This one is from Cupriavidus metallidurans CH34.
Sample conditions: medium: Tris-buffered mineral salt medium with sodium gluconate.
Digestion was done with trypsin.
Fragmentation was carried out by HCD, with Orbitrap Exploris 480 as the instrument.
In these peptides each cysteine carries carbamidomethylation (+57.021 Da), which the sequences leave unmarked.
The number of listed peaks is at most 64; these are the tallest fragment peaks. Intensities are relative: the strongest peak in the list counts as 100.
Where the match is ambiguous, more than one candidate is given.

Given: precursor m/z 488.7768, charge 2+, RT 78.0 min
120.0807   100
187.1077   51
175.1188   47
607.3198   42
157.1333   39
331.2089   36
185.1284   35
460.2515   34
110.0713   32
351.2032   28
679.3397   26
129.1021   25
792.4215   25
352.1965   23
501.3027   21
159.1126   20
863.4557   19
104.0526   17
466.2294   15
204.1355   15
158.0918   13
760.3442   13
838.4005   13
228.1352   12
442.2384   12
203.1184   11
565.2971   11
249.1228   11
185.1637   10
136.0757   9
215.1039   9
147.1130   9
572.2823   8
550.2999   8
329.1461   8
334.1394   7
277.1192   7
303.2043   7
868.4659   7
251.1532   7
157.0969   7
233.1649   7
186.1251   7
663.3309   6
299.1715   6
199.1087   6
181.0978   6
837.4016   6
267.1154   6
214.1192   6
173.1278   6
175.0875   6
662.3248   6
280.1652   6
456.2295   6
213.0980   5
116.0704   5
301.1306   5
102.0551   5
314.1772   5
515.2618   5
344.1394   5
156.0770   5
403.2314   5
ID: IALNVDFGK (prob. 0.99)
Modified residues: none
Elemental formula: C45H73N11O13
Theoretical neutral mass: 975.5389 Da
Backbone bonds with an ion: 8 of 8
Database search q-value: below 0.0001
Species: Cupriavidus metallidurans
Neutral mass: 975.539 Da
Residues whose order the peaks leave open: none
Labelled peaks: y1+ at 147.1130, y2+ at 204.1355, y3+ at 351.2032, y4+ at 466.2294, y5+ at 565.2971, y6+ at 679.3397, y7+ at 792.4215, y8+ at 863.4557, b2+ at 185.1284, y1-H2O+ at 129.1021, y2-H2O+ at 186.1251, y2-NH3+ at 187.1077, a2+ at 157.1333, int. ALN at 299.1715, int. NVD at 329.1461, immonium F at 120.0807